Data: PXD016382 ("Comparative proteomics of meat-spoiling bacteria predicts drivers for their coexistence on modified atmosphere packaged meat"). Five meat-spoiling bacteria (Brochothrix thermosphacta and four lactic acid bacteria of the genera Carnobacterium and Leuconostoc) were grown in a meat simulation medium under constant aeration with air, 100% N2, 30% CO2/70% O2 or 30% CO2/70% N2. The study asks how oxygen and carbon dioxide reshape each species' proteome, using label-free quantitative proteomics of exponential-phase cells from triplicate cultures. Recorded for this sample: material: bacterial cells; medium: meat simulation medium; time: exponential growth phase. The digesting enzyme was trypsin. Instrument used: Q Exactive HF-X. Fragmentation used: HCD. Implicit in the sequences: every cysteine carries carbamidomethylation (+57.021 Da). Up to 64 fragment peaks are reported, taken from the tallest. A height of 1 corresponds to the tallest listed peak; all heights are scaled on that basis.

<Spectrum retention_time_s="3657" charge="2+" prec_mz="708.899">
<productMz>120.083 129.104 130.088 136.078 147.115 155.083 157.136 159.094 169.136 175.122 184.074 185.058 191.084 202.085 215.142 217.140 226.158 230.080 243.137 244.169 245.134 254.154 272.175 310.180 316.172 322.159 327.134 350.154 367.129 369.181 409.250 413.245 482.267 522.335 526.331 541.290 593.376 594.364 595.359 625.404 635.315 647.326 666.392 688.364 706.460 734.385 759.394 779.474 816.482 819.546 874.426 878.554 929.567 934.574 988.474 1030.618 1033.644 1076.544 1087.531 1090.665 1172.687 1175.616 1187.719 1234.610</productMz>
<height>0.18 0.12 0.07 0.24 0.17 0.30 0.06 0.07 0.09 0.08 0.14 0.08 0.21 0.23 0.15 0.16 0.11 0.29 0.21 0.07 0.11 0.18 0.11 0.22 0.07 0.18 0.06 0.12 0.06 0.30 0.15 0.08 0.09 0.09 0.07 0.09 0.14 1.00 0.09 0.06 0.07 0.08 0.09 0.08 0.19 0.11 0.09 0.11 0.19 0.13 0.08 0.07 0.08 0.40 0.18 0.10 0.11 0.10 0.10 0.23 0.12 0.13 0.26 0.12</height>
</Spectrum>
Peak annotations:
147.12 → y1 +K
310.18 → y2 +Y
409.25 → y3 +V
522.34 → y4 +I
593.38 → y5 +A
706.46 → y6 +L
819.55 → y7 +I
934.57 → y8 +D
1033.64 → y9 +V
1090.67 → y10 +G
1187.72 → y11 +P
594.36 → y11^2
230.08 → b2 +ND
327.13 → b3 +P
129.10 → y1-18
130.09 → y1-17
367.13 → b4-17
202.09 → a2
155.08 → internal PG
254.15 → internal PGV
369.18 → internal DPGV
413.25 → internal DILA
482.27 → internal PGVDI
136.08 → immonium Y
Best hit: NDPGVDILAIVYK
Certainty: 0.99
Intensity explained: 54% | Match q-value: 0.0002 | Protein match: Ribonuclease R (rnr, A0AAW9JXW4) | Position in protein: 219-231 | Species: Carnobacterium maltaromaticum | Neutral mass: 1415.783 Da | Order not fixed by the main ion series: N1-D2
Another precursor seems to contribute: YWASLGDVFVNDAFGTAHR [z=3] - y1 175.12, b2 350.15, y5 541.29, y6 688.36, y8 874.43, y9 988.47, y11 1234.61